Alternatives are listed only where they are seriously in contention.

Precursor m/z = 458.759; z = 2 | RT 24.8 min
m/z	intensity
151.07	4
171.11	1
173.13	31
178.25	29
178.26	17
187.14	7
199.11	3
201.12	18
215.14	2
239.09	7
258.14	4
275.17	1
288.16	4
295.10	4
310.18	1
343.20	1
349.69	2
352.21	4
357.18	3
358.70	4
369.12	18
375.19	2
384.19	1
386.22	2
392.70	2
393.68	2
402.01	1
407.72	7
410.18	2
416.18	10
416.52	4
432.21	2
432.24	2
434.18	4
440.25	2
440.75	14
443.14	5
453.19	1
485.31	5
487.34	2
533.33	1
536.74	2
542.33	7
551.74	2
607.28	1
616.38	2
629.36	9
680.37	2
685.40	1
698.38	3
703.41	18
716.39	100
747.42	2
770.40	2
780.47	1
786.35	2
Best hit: SISSGPIQK [99%]
Monoisotopic mass: 915.5025 Da
Matched intensity: 50%
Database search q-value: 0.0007
Protein match: Harmonin (USH1C, Q9Y6N9)
Location: 225-233
Species: Homo sapiens
Observed mass: 915.503 Da
Identified fragments:
151.07	4	none
171.11	1	none
173.13	31	a2
178.25	29	none
178.26	17	none
187.14	7	none
199.11	3	none
201.12	18	b2
215.14	2	none
239.09	7	none
258.14	4	y2-NH3
275.17	1	y2
288.16	4	b3
295.10	4	none
310.18	1	none
343.20	1	none
349.69	2	y7-H2O²⁺
352.21	4	none
357.18	3	b4-H2O
358.70	4	y7²⁺
369.12	18	none
375.19	2	b4
384.19	1	none
386.22	2	none
392.70	2	none
393.68	2	none
402.01	1	none
407.72	7	none
410.18	2	none
416.18	10	none
416.52	4	none
432.21	2	b5
432.24	2	none
434.18	4	none
440.25	2	none
440.75	14	none
443.14	5	none
453.19	1	none
485.31	5	y4
487.34	2	none
533.33	1	none
536.74	2	none
542.33	7	y5
551.74	2	none
607.28	1	none
616.38	2	none
629.36	9	y6
680.37	2	none
685.40	1	none
698.38	3	y7-H2O
703.41	18	none
716.39	100	y7
747.42	2	none
770.40	2	b8
780.47	1	none
786.35	2	none

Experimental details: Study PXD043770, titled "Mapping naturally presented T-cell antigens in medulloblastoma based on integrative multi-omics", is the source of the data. Organism(s): Homo sapiens. Recorded for this sample: material: brain tumor tissue; clinical group: medulloblastoma; extract: HLA class I immunoprecipitation (W6/32). The peptides were not produced by a protease digestion step. Run on Orbitrap Fusion Lumos, fragmented with CID.